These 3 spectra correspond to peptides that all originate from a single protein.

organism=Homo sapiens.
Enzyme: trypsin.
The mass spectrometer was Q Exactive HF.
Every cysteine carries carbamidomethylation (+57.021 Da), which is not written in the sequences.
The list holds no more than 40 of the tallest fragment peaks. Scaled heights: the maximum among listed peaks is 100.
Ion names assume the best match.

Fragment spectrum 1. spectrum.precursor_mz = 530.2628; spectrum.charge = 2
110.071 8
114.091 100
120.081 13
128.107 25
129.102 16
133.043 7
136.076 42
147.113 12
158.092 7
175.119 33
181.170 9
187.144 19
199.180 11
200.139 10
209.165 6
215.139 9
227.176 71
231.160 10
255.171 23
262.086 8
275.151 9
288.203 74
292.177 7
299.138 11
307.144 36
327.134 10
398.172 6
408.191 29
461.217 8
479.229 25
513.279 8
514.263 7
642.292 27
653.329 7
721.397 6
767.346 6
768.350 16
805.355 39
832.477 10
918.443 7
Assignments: 147.113 = y1 | 307.144 = y2 | 408.191 = y3 | 479.229 = y4 | 642.292 = y5 | 805.355 = y6 | 918.443 = y7 | 255.171 = b2 | 129.102 = y1-H2O | 461.217 = y4-H2O | 114.091 = a1 | 227.176 = a2 | 262.086 = internal TC | 299.138 = internal YY-CO | 327.134 = internal YY | 398.172 = internal YYA | 133.043 = imm C(cam) | 136.076 = imm Y
Best candidate: (ac)-VLYYATCK
How sure: 0.85

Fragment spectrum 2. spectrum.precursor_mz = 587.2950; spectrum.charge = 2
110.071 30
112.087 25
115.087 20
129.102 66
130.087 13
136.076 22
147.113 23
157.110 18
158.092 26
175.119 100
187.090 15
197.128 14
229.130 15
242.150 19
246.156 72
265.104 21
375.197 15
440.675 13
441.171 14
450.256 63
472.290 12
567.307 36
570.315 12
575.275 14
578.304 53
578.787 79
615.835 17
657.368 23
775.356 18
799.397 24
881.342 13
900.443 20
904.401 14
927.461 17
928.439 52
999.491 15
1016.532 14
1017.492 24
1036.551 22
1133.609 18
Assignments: 175.119 = y1 | 246.156 = y2 | 375.197 = y3 | 575.275 = y5 | 775.356 = y7 | 904.401 = y8 | 1017.492 = y9 | 799.397 = b7 | 928.439 = b8 | 999.491 = b9 | 157.110 = y1-H2O | 158.092 = y1-NH3 | 229.130 = y2-NH3 | 900.443 = a8 | 578.787 = prec-NH3 2+ | 112.087 = imm R-NH3
Best candidate: RLQ(deam)AEAEEAR
How sure: 0.99

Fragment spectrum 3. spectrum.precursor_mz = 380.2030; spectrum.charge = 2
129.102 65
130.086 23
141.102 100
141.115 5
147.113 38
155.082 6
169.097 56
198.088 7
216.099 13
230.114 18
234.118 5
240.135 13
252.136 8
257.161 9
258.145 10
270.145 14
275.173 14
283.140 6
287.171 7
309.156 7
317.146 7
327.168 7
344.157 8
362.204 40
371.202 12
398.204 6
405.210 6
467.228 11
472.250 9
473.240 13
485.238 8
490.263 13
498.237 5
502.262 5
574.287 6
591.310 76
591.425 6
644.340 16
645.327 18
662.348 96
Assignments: 147.113 = y1 | 275.173 = y2 | 362.204 = y3 | 490.263 = y4 | 591.310 = y5 | 662.348 = y6 | 169.097 = b2 | 270.145 = b3 | 398.204 = b4 | 485.238 = b5 | 129.102 = y1-H2O | 130.086 = y1-NH3 | 257.161 = y2-H2O | 258.145 = y2-NH3 | 472.250 = y4-H2O | 473.240 = y4-NH3 | 574.287 = y5-NH3 | 644.340 = y6-H2O | 645.327 = y6-NH3 | 252.136 = b3-H2O | 467.228 = b5-H2O | 141.102 = a2 | 371.202 = prec-H2O 2+ | 198.088 = internal QS-H2O | 216.099 = internal QS | 230.114 = internal TQ | 317.146 = internal TQS | 344.157 = internal QSQ
Best candidate: PATQSQK
How sure: 0.99

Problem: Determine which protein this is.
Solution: Laminin subunit beta-3 (LAMB3, Q13751).

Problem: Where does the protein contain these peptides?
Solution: PATQSQK (201-207), RLQAEAEEAR (961-970), VLYYATCK (1165-1172).

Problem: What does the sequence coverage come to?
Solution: Out of 1172 residues, 25; that is 2%.